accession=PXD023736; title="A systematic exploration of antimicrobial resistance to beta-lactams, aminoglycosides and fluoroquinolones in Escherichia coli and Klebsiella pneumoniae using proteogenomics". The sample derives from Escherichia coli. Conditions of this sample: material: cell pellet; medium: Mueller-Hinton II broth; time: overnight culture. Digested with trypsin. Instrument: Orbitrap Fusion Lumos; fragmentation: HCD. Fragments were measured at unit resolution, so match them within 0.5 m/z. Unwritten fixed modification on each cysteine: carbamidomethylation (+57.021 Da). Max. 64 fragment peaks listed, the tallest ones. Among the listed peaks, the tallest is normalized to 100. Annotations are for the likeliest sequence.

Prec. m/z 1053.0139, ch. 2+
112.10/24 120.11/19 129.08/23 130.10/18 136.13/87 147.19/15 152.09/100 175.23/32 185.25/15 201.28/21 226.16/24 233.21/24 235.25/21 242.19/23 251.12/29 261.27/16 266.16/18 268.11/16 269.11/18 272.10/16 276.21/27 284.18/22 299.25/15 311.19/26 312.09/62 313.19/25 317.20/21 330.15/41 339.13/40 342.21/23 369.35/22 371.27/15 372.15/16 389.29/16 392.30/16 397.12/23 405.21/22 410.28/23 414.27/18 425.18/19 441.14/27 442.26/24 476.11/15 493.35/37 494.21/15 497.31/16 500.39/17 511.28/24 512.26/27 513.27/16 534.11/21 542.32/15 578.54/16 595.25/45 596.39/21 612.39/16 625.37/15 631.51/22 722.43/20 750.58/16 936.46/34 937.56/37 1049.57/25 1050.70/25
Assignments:
immonium Y: 136.13
y1+: 175.23
a2+: 233.21
b2+: 261.27
b3-H2O+: 371.27
b3+: 389.29
y7+: 937.56
y8+: 1050.70
Best hit: FIQSTLHLDIPEDYQ[+0.9840]ER
Match probability: 0.15
Could also be: FIQSTLHLDIPEDYQER as its M+1 isotope 0.15
Deamidation and a 13C precursor both add about 1 Da.